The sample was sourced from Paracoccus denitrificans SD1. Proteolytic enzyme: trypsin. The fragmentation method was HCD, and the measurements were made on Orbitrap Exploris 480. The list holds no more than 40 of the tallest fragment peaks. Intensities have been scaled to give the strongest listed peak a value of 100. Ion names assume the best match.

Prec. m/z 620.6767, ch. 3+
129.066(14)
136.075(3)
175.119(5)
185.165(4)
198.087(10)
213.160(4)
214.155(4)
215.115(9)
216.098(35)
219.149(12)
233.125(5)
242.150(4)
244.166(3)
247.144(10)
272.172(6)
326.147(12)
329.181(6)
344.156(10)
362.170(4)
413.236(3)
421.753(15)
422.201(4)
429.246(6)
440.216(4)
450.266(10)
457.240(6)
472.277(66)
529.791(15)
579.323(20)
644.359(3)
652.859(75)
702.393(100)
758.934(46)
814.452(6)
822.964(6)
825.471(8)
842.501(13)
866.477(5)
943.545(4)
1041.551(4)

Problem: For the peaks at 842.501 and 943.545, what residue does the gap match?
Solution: Observed difference: 101.044. Matching residue: threonine (T). Residue mass: 101.048.

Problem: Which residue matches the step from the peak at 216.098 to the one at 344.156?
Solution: gap=128.058; residue=glutamine (Q); residue mass=128.059

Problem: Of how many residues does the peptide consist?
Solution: 17 residues long.

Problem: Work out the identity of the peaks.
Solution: {"y1 +R": 175.119, "y2 +P": 272.172, "y7": 842.501, "y7++": 421.753, "y8 +T": 943.545, "y8++": 472.277, "y9++ +D": 529.791, "y10++ +V": 579.323, "y11++ +F": 652.859, "y12++ +V": 702.393, "y13++ +I": 758.934, "y14++ +Q": 822.964, "y15++ +S": 866.477, "b2 +GA": 129.066, "b3 +S": 216.098, "b4 +Q": 344.156, "b5 +I": 457.240, "y7-NH3": 825.471, "y7-NH3++": 413.236, "y9-NH3": 1041.551, "y14-NH3++": 814.452, "b3-H2O": 198.087, "b4-H2O": 326.147, "b5-NH3": 440.216, "a5": 429.246, "internal IV-CO": 185.165, "internal IV": 213.160, "internal QI-CO": 214.155, "internal VF-CO": 219.149, "internal QI": 242.150, "internal VF": 247.144, "internal SQI": 329.181, "internal FVD": 362.170}

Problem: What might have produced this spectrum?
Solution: GASQIVFVDTPGIFRPR - 0.99

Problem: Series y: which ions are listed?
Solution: y1, y2, y7, y8, y9, y10, y11, y12, y13, y14 and y15.

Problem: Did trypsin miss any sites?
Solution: No missed cleavages.

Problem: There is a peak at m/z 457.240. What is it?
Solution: The ion at m/z 457.240 is b5, corresponding to the first 5 residues (GASQI), charge 1+.

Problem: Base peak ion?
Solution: m/z 702.393: y12++, the last 12 residues (VFVDTPGIFRPR), charge 2+.